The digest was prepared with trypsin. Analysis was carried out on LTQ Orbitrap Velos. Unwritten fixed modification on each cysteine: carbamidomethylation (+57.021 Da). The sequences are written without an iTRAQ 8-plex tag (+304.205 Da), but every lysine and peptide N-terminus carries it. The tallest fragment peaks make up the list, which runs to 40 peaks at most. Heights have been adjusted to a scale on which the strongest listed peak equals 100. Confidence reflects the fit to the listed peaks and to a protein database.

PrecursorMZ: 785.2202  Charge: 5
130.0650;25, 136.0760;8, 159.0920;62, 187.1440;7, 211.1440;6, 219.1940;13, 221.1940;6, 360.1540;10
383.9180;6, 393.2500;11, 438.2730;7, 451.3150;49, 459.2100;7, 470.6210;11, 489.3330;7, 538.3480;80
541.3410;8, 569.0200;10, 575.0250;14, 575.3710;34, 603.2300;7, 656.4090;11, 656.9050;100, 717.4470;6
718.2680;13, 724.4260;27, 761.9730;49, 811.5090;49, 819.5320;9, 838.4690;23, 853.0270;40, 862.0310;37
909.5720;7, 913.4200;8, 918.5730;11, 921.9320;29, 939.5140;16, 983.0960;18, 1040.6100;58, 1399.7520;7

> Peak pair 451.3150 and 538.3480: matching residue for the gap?
That is a gap of 87.0330, so it matches serine (S) (residue mass 87.0320).

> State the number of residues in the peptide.
Length: 25 residues.

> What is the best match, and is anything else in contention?
ALIDKYPIVTIEDPFDQDDWTNWSK (99%)

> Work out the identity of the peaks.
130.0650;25 unknown, 136.0760;8 imm Y, 159.0920;62 imm W, 187.1440;7 unknown, 211.1440;6 internal PI, 219.1940;13 unknown, 221.1940;6 unknown, 360.1540;10 internal DPF
383.9180;6 unknown, 393.2500;11 unknown, 438.2730;7 unknown, 451.3150;49 y1, 459.2100;7 internal TIED, 470.6210;11 unknown, 489.3330;7 b2, 538.3480;80 y2
541.3410;8 unknown, 569.0200;10 unknown, 575.0250;14 unknown, 575.3710;34 b5^2+, 603.2300;7 unknown, 656.4090;11 unknown, 656.9050;100 b6^2+, 717.4470;6 b4
718.2680;13 internal PFDQDD, 724.4260;27 y3, 761.9730;49 b8^2+, 811.5090;49 b9^2+, 819.5320;9 unknown, 838.4690;23 y4, 853.0270;40 b10-H2O^2+, 862.0310;37 b10^2+
909.5720;7 b11-H2O^2+, 913.4200;8 y12-NH3^2+, 918.5730;11 b11^2+, 921.9320;29 y12^2+, 939.5140;16 y5, 983.0960;18 b12^2+, 1040.6100;58 b13^2+, 1399.7520;7 unknown